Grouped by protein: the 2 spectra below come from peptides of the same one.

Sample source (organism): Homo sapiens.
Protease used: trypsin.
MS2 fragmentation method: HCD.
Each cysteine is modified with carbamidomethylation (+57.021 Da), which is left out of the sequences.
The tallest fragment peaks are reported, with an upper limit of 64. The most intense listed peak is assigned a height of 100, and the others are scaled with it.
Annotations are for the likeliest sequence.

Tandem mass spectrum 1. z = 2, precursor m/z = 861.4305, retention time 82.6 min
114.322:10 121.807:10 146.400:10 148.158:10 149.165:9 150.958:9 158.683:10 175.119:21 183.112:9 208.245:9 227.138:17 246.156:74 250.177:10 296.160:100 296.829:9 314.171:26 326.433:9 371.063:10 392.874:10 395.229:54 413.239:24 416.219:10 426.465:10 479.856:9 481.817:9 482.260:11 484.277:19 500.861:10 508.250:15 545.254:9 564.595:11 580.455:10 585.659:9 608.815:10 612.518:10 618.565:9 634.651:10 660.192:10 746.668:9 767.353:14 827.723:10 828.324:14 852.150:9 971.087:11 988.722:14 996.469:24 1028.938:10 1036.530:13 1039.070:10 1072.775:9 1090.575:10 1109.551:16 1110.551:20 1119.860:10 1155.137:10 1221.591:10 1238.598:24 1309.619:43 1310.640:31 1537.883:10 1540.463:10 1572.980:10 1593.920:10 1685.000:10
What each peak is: 175.119 -> y1, 227.138 -> b2, 246.156 -> y2, 296.160 -> b3-H2O, 314.171 -> b3, 395.229 -> b4-H2O, 413.239 -> b4, 484.277 -> b5, 508.250 -> y4, 767.353 -> y6, 996.469 -> y8, 1109.551 -> y9, 1110.551 -> y9 isotope, 1238.598 -> y10, 1309.619 -> y11
ID: [Acetyl]-ALSVAELTQQMFDAR, very high

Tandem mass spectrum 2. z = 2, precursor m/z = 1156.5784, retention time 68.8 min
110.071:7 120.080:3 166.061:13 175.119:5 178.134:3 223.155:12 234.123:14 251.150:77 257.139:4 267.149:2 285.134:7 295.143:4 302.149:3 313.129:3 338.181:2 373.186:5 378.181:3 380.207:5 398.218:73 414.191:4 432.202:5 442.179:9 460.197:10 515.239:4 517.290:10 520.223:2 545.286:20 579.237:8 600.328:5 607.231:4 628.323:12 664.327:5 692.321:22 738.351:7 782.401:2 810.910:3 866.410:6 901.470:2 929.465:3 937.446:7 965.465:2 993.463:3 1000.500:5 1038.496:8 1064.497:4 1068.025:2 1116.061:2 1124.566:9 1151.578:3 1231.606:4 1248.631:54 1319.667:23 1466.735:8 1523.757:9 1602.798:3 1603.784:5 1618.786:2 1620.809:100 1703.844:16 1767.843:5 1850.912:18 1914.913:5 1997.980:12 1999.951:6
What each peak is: 110.071 -> immonium H, 120.080 -> immonium F, 175.119 -> y1, 223.155 -> a2, 251.150 -> b2, 257.139 -> internal HF-CO, 267.149 -> internal FF-CO, 285.134 -> internal HF, 295.143 -> internal FF, 302.149 -> internal PGF, 338.181 -> y2, 373.186 -> internal PGFA, 380.207 -> b3-H2O, 398.218 -> b3, 432.202 -> internal HFF, 442.179 -> internal FFM[Oxidation], 517.290 -> a4, 545.286 -> b4, 579.237 -> internal HFFM[Oxidation], 628.323 -> b5-CH4SO, 664.327 -> a5, 692.321 -> b5, 738.351 -> y6, 782.401 -> b7-CH4SO, 810.910 -> y15²⁺, 866.410 -> y7, 929.465 -> b8-CH4SO, 937.446 -> y8, 965.465 -> a8, 993.463 -> b8, 1000.500 -> b9-CH4SO, 1038.496 -> y9, 1064.497 -> b9, 1124.566 -> precursor-CH4SO²⁺, 1151.578 -> y10, 1231.606 -> y11-NH3, 1248.631 -> y11, 1319.667 -> y12, 1466.735 -> y13, 1523.757 -> y14, 1602.798 -> y15-H2O, 1603.784 -> y15-NH3, 1620.809 -> y15, 1703.844 -> y16-CH4SO, 1767.843 -> y16, 1850.912 -> y17-CH4SO, 1914.913 -> y17, 1997.980 -> y18-CH4SO
ID: LHFFM[Oxidation]PGFAPLTAQGSQQYR, high

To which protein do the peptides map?
Tubulin beta-1 chain (TUBB1, Q9H4B7).

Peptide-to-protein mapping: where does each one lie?
LHFFMPGFAPLTAQGSQQYR (263-282), ALSVAELTQQMFDAR (283-297).

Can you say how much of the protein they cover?
The covered part amounts to 35 of 451 residues (8%).